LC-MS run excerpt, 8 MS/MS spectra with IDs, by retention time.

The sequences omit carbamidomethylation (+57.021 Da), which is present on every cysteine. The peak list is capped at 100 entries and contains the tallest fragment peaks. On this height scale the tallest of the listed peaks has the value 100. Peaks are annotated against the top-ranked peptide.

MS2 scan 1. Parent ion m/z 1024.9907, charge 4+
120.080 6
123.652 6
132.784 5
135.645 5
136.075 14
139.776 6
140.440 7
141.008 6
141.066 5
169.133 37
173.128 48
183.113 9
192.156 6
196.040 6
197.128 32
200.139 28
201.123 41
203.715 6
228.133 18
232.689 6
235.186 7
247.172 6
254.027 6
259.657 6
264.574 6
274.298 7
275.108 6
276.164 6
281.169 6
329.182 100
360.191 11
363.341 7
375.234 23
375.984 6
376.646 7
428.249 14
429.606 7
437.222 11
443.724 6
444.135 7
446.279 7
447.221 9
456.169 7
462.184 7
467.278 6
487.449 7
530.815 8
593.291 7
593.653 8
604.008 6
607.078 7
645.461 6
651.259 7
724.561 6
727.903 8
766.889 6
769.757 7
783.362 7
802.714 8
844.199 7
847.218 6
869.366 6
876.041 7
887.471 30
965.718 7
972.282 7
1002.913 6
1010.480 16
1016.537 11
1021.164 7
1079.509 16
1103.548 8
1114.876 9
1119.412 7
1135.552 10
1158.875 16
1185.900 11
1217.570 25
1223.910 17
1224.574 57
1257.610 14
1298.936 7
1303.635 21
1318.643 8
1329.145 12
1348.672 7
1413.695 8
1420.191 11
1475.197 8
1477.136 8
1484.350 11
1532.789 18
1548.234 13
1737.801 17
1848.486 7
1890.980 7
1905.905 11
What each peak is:
y3: 375.234
y7: 887.471
y9: 1103.548
y11: 1303.635
y13: 1532.789
y13++: 766.889
y17++: 1010.480
y19++: 1135.552
y30+++: 1223.910
b2: 201.123
b3: 329.182
b4: 428.249
b26++: 1548.234
y12-H2O: 1413.695
y22-NH3++: 1329.145
y24-NH3++: 1475.197
b2-H2O: 183.113
a2: 173.128
int(PVY): 360.191
int(PVYS): 447.221
immonium F: 120.080
immonium Y: 136.075
Top hit: TVQVPVYSEQEYQLYLHDDAWTKAETDHLFDLSR
Certainty: 90%
Lower-ranked matches: none found
Modified residues: none

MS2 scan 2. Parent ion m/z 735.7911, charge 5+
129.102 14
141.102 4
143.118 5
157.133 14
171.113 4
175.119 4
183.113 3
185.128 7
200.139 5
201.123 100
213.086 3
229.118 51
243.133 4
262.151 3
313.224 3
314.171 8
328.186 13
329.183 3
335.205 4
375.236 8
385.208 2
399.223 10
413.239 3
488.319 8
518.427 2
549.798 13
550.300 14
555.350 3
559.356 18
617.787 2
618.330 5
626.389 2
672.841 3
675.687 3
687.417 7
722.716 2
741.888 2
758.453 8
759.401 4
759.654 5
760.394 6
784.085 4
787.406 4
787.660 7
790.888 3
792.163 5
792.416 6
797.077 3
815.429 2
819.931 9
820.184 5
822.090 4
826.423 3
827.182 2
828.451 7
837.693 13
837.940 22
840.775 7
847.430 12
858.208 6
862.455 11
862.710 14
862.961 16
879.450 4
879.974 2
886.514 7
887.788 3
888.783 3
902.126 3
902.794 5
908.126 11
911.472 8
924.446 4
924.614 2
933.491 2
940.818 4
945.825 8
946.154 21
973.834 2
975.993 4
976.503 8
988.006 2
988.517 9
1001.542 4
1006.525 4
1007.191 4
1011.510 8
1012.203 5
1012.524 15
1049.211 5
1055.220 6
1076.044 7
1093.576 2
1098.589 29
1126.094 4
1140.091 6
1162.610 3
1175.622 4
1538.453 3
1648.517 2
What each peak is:
y1: 175.119
y2: 262.151
y3: 375.236
y4: 488.319
y5: 559.356
y6: 687.417
y7: 758.453
y8: 886.514
y9: 1001.542
y10: 1098.589
y10++: 549.798
y11++: 618.330
y14++: 790.888
y15++: 847.430
y16++: 911.472
y17++: 975.993
y18++: 1011.510
y19++: 1076.044
y20++: 1140.091
y20+++: 760.394
y22+++: 840.775
y24+++: 908.126
y25+++: 945.825
y26+++: 988.517
y27+++: 1012.203
y28+++: 1055.220
b2: 229.118
b3: 328.186
b4: 399.223
y6-H2O++: 335.205
a2: 201.123
int(VA-CO): 143.118
int(AI-CO): 157.133
int(VA): 171.113
int(AI): 185.128
int(AK): 200.139
int(PD): 213.086
int(IE): 243.133
int(AKL): 313.224
int(AIE): 314.171
int(EAK): 329.183
int(AIEA): 385.208
int(VAIE): 413.239
y10++ M+1: 550.300
y25+++ M+1: 946.154
y17++ M+1: 976.503
Top hit: DLVAIEAKLSDLQKEAEKLESEHPDQAQAILSR
Certainty: 99%
Lower-ranked matches: none found
Modified residues: none

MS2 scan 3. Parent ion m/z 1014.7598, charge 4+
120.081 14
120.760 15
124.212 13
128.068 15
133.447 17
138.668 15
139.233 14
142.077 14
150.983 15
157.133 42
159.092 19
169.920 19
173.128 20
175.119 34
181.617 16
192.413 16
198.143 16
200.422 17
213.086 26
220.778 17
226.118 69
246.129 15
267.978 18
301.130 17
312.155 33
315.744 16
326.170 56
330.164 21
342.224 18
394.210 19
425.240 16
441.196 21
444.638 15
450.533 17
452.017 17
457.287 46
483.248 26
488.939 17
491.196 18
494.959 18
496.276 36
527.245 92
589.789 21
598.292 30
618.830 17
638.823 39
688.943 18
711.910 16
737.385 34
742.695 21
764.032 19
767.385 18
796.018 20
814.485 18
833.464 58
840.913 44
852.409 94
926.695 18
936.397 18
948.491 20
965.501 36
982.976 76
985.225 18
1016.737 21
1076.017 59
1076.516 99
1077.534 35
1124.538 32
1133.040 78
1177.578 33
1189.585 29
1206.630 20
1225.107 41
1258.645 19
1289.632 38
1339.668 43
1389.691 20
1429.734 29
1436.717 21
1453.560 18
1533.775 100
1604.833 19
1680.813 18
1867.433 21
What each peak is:
y1: 175.119
y4: 457.287
y8: 833.464
y9: 948.491
y10: 1077.534
y13: 1429.734
y18++: 982.976
y19++: 1076.017
y20++: 1133.040
y21++: 1189.585
y22++: 1225.107
y23++: 1289.632
y25++: 1389.691
y3-H2O: 342.224
y20-NH3++: 1124.538
a2: 157.133
int(VDP): 312.155
int(DPL): 326.170
int(ETV): 330.164
int(VDPL): 425.240
int(DPLD): 441.196
int(PQSVD): 527.245
immonium F: 120.081
immonium W: 159.092
y19++ M+1: 1076.516
Top hit: ALPQSVDPLDIETVEAINWGLDSYSHKEDASAFPGKR
Certainty: 90%
Lower-ranked matches: none found
Modified residues: none

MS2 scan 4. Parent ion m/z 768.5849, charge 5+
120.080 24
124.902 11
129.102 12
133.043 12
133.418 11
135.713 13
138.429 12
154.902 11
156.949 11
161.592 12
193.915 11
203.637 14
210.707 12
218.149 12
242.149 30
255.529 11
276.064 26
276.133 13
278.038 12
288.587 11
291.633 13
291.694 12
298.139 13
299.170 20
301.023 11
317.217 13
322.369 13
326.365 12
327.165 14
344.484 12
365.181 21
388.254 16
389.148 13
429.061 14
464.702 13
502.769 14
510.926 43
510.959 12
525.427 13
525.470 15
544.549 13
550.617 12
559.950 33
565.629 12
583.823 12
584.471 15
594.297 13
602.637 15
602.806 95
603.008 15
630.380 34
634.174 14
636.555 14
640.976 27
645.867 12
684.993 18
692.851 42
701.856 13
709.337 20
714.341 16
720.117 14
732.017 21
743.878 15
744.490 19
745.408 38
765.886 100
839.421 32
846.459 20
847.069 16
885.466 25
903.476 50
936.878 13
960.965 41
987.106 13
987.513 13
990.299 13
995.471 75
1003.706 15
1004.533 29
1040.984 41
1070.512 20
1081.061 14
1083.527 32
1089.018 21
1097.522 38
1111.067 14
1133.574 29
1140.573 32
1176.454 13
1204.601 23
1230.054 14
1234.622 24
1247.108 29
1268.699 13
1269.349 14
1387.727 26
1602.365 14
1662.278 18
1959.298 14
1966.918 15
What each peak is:
y2: 218.149
y3: 317.217
y4: 388.254
y6: 630.380
y7: 745.408
y8: 846.459
y9: 903.476
y10: 1004.533
y10++: 502.769
y11: 1133.574
y12: 1234.622
b9: 1204.601
b9++: 602.806
b11++: 701.856
b12++: 765.886
b12+++: 510.926
b13++: 839.421
b13+++: 559.950
b14+++: 602.637
b15++: 960.965
b15+++: 640.976
b16++: 1040.984
b17++: 1097.522
b17+++: 732.017
b27+++: 1070.512
y1-H2O: 129.102
y9-H2O: 885.466
b9-NH3++: 594.297
b11-H2O++: 692.851
b17-NH3++: 1089.018
int(IQ): 242.149
int(DC): 276.064
int(QF): 276.133
int(IQG): 299.170
int(PTQ): 327.165
int(DCI): 389.148
immonium F: 120.080
immonium C(cam): 133.043
Top hit: KRDEKERFDPTQFQDCIIQGLTETGTDLEAVAK
Certainty: 99%
Lower-ranked matches: none found
Modified residues: only the fixed ones

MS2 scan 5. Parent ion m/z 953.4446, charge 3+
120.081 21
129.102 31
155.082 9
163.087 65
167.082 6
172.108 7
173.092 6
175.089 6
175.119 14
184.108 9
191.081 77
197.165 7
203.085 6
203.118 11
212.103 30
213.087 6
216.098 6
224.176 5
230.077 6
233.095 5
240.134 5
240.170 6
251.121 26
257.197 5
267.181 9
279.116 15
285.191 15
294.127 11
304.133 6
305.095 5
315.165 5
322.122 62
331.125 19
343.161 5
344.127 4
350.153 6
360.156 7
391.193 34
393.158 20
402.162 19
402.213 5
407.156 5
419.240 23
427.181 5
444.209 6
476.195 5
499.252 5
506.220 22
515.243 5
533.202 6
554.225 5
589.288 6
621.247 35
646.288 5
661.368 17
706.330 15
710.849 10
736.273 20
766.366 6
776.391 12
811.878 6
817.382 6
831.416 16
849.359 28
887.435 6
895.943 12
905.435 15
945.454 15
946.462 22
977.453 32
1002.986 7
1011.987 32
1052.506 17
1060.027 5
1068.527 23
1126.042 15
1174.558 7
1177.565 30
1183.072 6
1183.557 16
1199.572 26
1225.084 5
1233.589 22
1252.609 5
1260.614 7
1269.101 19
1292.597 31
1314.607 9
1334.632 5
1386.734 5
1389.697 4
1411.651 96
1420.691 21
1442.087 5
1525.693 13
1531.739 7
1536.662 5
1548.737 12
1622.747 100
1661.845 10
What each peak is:
y1: 175.119
y3: 391.193
y4: 506.220
y5: 621.247
y6: 736.273
y7: 849.359
y8: 977.453
y10: 1177.565
y10++: 589.288
y11: 1292.597
y12: 1420.691
y12++: 710.849
y13: 1548.737
y14: 1661.845
y14++: 831.416
y15++: 895.943
y16++: 946.462
y17++: 1011.987
y18++: 1068.527
y19++: 1126.042
y20++: 1183.072
y21++: 1233.589
y22++: 1269.101
y23++: 1334.632
b1: 191.081
b2: 322.122
b3: 393.158
y13-NH3++: 766.366
y15-NH3++: 887.435
y17-H2O++: 1002.986
y20-NH3++: 1174.558
y21-NH3++: 1225.084
b4-H2O: 476.195
a1: 163.087
a2: 294.127
int(AT-H2O): 155.082
int(AT): 173.092
int(MA-CO): 175.089
int(MA): 203.085
int(TN): 216.098
int(ND): 230.077
int(MT): 233.095
int(MAT): 304.133
int(TND): 331.125
int(NDL): 343.161
int(DLM): 360.156
int(ATND): 402.162
int(TNDL): 444.209
immonium F: 120.081
Top hit: (carb)-FMATNDLMTELQKDSIKLDDDSER
Certainty: 99%
Lower-ranked matches: none found
Modified residues: carbamylation on the N-terminus

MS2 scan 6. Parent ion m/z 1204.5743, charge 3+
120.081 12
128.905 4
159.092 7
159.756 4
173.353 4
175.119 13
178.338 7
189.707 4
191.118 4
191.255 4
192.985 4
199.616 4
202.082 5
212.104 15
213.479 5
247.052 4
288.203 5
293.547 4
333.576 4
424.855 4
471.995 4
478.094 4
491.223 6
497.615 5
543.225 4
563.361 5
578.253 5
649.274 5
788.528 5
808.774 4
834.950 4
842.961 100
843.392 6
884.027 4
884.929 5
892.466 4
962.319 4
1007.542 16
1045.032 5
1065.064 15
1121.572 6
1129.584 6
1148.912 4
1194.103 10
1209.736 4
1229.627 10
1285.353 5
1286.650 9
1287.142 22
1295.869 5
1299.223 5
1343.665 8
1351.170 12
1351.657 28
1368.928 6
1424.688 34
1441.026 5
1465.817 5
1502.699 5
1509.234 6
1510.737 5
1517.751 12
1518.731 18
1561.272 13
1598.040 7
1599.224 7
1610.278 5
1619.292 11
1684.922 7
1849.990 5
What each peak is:
y1: 175.119
y2: 288.203
y14: 1684.922
y14++: 842.961
y17++: 1007.542
y18++: 1065.064
y19++: 1129.584
y20++: 1194.103
y21++: 1229.627
y22++: 1286.650
y23++: 1351.170
y24++: 1424.688
y25++: 1517.751
y26++: 1561.272
b5: 491.223
b6: 578.253
y25-NH3++: 1509.234
b3-H2O: 212.104
int(NS): 202.082
immonium F: 120.081
immonium W: 159.092
y22++ M+1: 1287.142
Top hit: ASAFNSWFENAEEDLTDPVRCNSLEEIKALR
Certainty: 90%
Lower-ranked matches: none found
Modified residues: only the fixed ones

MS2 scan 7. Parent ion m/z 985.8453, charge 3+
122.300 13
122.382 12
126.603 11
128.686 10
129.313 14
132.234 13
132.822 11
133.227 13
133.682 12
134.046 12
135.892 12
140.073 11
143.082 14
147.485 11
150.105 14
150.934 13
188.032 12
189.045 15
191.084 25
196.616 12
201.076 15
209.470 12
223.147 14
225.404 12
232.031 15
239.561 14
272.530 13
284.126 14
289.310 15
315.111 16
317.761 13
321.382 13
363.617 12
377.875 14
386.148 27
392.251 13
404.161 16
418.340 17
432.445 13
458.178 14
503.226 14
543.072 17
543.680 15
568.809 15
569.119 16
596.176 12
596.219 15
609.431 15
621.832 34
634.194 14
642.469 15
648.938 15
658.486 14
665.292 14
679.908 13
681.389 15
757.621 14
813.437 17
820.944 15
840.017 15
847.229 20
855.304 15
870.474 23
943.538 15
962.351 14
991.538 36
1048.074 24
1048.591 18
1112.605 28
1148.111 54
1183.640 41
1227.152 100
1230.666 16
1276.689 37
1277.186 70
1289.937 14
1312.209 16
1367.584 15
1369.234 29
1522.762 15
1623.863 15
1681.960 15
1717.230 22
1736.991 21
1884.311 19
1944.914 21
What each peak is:
y11++: 621.832
y15++: 820.944
y16++: 870.474
y18++: 991.538
y19++: 1048.074
y20++: 1112.605
y21++: 1148.111
y22++: 1183.640
y23++: 1227.152
y24++: 1276.689
y25++: 1312.209
y27++: 1369.234
b5: 404.161
b6: 503.226
y15-NH3: 1623.863
b4-H2O: 315.111
b5-H2O: 386.148
a2: 191.084
y24++ M+1: 1277.186
Top hit: SMGGAVSAAELLEVGILDEQAVQGLREGR
Certainty: 90%
Lower-ranked matches: none found
Modified residues: none

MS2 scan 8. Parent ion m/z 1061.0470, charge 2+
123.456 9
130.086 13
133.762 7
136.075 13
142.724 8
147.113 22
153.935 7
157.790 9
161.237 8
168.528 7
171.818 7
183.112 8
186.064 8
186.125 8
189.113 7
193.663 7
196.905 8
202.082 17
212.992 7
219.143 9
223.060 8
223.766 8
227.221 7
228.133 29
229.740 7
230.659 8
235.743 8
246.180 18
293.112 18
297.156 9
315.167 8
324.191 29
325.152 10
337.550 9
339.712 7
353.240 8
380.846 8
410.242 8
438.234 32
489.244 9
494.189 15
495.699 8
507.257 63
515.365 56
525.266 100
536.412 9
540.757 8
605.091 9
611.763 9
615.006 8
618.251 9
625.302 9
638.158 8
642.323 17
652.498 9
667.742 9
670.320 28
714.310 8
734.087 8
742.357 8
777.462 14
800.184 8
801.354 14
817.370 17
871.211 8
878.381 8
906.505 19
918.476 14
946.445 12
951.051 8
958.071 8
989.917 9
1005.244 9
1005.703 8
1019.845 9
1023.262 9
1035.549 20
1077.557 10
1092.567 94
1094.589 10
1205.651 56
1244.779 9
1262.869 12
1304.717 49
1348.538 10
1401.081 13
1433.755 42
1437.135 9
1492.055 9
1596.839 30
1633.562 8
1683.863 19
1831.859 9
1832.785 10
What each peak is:
y1: 147.113
y2: 246.180
y4: 515.365
y6: 777.462
y7: 906.505
y8: 1035.549
y9: 1092.567
y10: 1205.651
y11: 1304.717
y12: 1433.755
y13: 1596.839
y14: 1683.863
b3: 324.191
b4: 438.234
b5: 525.266
b7: 817.370
y1-NH3: 130.086
b5-H2O: 507.257
b6-H2O: 670.320
a2: 183.112
a4: 410.242
int(NS): 202.082
int(LN): 228.133
int(YE): 293.112
int(LNS-H2O): 297.156
int(LNS): 315.167
int(NSYE): 494.189
immonium Y: 136.075
Top hit: (pyro)-QVLNSYEVLGEEFDRLVK
Certainty: 99%
Lower-ranked matches: none found
Modified residues: cyclisation to pyroglutamate on the N-terminus

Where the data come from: Material from Homo sapiens was analysed. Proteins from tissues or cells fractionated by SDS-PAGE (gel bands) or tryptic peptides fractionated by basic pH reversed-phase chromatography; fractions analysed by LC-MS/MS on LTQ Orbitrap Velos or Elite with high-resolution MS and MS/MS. The sample: clinical group: histologically normal; time: fetal; material: ovary; extract: basic reversed-phase peptide fractionation; method: basic reversed-phase fractionation, LTQ Orbitrap Elite; fraction: 20. Digestion enzyme: trypsin. Fragmentation | HCD.